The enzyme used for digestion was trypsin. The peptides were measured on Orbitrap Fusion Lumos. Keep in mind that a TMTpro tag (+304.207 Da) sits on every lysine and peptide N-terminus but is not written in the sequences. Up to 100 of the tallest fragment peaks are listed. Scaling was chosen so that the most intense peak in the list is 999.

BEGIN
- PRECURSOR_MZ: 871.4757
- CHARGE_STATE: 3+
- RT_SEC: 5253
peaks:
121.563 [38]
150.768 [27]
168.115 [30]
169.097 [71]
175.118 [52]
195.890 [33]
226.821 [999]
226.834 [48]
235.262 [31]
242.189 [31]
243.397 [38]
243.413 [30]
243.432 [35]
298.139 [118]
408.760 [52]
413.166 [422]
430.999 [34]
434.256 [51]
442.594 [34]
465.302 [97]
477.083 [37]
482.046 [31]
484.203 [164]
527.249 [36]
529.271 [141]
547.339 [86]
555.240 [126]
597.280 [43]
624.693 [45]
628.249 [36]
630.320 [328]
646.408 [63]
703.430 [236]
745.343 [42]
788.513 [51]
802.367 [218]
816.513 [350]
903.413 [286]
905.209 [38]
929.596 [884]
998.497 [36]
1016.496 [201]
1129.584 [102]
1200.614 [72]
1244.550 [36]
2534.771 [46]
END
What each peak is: 175.118 -> y1 +R | 529.271 -> y5 | 630.320 -> y6 +T | 745.343 -> y7 +D | 802.367 -> y8 +G | 903.413 -> y9 +T | 1016.496 -> y10 +I | 1129.584 -> y11 +L | 1200.614 -> y12 +A | 434.256 -> b1 +E | 547.339 -> b2 +I | 646.408 -> b3 +V | 703.430 -> b4 +G | 816.513 -> b5 +L | 929.596 -> b6 +L | 788.513 -> a5 | 169.097 -> PA internal | 298.139 -> PAE internal | 413.166 -> PAED internal | 484.203 -> PAEDA internal | 555.240 -> PAEDAA internal
Suggested sequence: EIVGLLPAEDAALITGDTPGAER
Chance of being right: 0.99
Elemental formula: C108[13C]7H191N27[15N]2O39 | Calculated monoisotopic mass: 2611.4030 Da | Error: +0.9 ppm | Share of listed intensity explained: 68% | Precursor neutral mass: 2611.405 Da | Order not fixed by the main ion series: P7-A11, P19-E22